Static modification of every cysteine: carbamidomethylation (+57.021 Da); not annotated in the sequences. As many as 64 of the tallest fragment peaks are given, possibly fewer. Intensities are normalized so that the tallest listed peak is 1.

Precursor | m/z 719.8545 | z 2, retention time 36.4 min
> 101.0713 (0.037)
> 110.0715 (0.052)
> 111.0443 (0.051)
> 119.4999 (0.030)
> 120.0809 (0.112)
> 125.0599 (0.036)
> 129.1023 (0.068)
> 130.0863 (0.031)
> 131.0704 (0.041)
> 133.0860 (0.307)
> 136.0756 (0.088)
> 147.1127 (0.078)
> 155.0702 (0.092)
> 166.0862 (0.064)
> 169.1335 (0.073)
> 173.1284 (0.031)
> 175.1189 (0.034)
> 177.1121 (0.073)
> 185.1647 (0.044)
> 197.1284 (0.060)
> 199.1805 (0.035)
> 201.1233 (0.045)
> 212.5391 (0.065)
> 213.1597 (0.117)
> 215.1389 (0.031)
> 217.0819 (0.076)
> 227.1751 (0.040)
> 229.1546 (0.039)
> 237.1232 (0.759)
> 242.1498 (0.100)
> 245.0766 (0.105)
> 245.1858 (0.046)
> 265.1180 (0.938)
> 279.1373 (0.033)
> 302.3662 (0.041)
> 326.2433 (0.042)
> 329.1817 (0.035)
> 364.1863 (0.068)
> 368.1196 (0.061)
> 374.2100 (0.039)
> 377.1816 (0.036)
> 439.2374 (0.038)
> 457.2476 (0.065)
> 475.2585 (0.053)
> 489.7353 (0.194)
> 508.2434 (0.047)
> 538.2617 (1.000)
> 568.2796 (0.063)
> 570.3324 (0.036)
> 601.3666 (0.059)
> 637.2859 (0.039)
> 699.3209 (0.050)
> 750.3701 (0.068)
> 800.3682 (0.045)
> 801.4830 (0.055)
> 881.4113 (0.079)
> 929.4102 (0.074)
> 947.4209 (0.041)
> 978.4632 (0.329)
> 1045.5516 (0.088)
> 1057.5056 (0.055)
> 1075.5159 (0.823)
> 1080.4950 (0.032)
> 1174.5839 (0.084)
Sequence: TYVPPMLEMTEK, 99%
Calculated monoisotopic mass: 1437.6884 Da | Bond coverage: 8 of 11 | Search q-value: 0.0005 | From protein: Adenosine monophosphate-protein hydrolase SidD (sidD, Q5ZSQ2) | Residues: 252-263 | Neutral mass: 1437.694 Da | Stretches of unproven order: T1-Y2, M9-E11
Interpreted peaks: 147.11 (y1+), 508.24 (y4+), 637.29 (y5+), 750.37 (y6+), 881.41 (y7+), 978.46 (y8+), 489.74 (y8++), 1075.52 (y9+), 538.26 (y9++), 1174.58 (y10+), 265.12 (b2+), 364.19 (b3+), 129.10 (y1-H2O+), 130.09 (y1-NH3+), 1057.51 (y9-H2O+), 237.12 (a2+), 169.13 (int VP-CO), 197.13 (int VP), 439.24 (int PPML), 457.25 (int YVPP), 568.28 (int PPMLE), 699.32 (int PPMLEM), 136.08 (imm Y)

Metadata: The origin of the sample is Legionella pneumophila. Digestion: trypsin. Instrument: Q Exactive, HCD.